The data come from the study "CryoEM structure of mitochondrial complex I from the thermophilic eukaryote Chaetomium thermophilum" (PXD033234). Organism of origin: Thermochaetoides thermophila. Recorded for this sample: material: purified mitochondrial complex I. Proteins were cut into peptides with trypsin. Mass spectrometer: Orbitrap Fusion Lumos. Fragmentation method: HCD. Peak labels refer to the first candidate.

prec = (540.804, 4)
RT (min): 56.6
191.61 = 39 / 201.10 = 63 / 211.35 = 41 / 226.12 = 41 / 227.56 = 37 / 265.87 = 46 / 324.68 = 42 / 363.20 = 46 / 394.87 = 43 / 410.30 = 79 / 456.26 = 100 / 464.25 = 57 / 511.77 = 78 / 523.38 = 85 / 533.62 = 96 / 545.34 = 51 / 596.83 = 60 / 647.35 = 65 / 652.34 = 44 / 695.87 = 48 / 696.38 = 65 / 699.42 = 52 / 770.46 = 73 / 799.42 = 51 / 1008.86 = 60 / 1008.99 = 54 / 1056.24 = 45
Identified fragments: y4 = 456.26, y10(2+) = 511.77, y12(2+) +GL = 596.83, y13(2+) +T = 647.35, y14(2+) +P = 695.87, y14(3+) = 464.25, b5 = 545.34, b7 +PG = 699.42, b8 +A = 770.46, y17-H2O(2+) = 799.42, int PGA = 226.12, y14(2+) iso1 = 696.38
Match: GKFLVPGAPTGLTGLGTHPSPR
Reliability: 0.90
Modified residues: none
Monoisotopic mass: 2159.1851 Da
Share of listed intensity explained: 48%
Protein match: NADH-ubiquinone oxidoreductase-like protein (CTHT_0029890, G0S8H4)
Position in protein: 25-46
Organism: Chaetomium thermophilum
Measured neutral mass: 2159.187 Da
Order not fixed by the main ion series: G1-V5, P6-G7, G11-L12, T13-H18, P19-R22